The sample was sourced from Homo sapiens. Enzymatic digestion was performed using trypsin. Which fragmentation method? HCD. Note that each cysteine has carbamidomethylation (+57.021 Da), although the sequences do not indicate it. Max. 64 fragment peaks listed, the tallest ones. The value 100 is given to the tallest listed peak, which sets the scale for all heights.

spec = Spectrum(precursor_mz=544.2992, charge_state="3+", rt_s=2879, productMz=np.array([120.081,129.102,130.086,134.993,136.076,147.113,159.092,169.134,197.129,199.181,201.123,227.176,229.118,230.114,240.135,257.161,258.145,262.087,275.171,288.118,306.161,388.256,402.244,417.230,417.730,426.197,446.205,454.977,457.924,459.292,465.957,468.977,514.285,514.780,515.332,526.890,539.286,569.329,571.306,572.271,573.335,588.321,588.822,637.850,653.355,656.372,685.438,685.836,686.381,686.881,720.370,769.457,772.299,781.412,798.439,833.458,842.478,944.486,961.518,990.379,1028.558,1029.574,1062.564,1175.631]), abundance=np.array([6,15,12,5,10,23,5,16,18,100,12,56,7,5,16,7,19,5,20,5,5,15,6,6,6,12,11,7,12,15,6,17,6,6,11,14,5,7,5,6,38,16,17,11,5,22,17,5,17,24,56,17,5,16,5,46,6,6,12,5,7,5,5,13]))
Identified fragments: y(1)+ +K = 147.113; y(2)+ +Q = 275.171; y(3)+ +L = 388.256; y(4)+ +A = 459.292; y(5)+ +N = 573.335; y(6)+ +M(ox) = 720.370; y(7)+ +I = 833.458; y(7)++ = 417.230; y(8)+ +Q = 961.518; y(9)+ +T = 1062.564; b(2)+ +LL = 227.176; b(5)+ +LDN = 569.329; b(7)+ +TQ = 798.439; y(1)-H2O+ = 129.102; y(1)-NH3+ = 130.086; y(2)-H2O+ = 257.161; y(2)-NH3+ = 258.145; y(6)-CH4SO+ = 656.372; y(7)-CH4SO+ = 769.457; y(8)-NH3+ = 944.486; b(6)-NH3+ = 653.355; b(7)-NH3+ = 781.412; a(2)+ = 199.181; LD-CO internal = 201.123; LD internal = 229.118; TQ internal = 230.114; M(ox)N internal = 262.087; IM(ox)NA internal = 446.205; y(7)++ isotope = 417.730
Assignment: LLLDNTQIM(ox)NALQK
Match confidence: firm
Mods: oxidation on M9
Chemical formula: C70H123N19O23S
Precursor error: -0.1 ppm
From protein: Origin recognition complex subunit 4 (ORC4, O43929)
Protein's organism: Homo sapiens
Measured neutral mass: 1629.876 Da
Order not shown by the fragments: L3-N5